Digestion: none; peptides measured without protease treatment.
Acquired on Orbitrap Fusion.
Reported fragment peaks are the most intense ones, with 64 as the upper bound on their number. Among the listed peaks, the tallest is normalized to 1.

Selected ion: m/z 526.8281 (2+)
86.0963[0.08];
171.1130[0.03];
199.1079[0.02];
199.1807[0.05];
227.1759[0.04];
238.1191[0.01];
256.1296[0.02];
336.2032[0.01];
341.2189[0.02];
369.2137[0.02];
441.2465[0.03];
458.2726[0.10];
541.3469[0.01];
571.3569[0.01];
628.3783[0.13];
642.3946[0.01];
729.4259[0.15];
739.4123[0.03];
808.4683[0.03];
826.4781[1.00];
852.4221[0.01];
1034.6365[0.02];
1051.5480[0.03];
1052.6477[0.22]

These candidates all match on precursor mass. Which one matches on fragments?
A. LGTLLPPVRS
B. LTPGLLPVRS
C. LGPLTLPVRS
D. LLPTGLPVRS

Final answer: D, LLPTGLPVRS. Count of matched b and y ions: 2 for A, 3 for B, 3 for C and 6 for D.

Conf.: confident, 99%
Peaks accounted for:
86.0963 Imm-L/I
171.1130 internal GL
199.1079 internal PT
199.1807 a2
227.1759 b2
238.1191 internal PTG-H2O
256.1296 internal PTG
369.2137 internal LPTG
441.2465 y4-NH3
458.2726 y4
571.3569 y5
628.3783 y6
729.4259 y7
808.4683 y8-H2O
826.4781 y8
1052.6477 precursor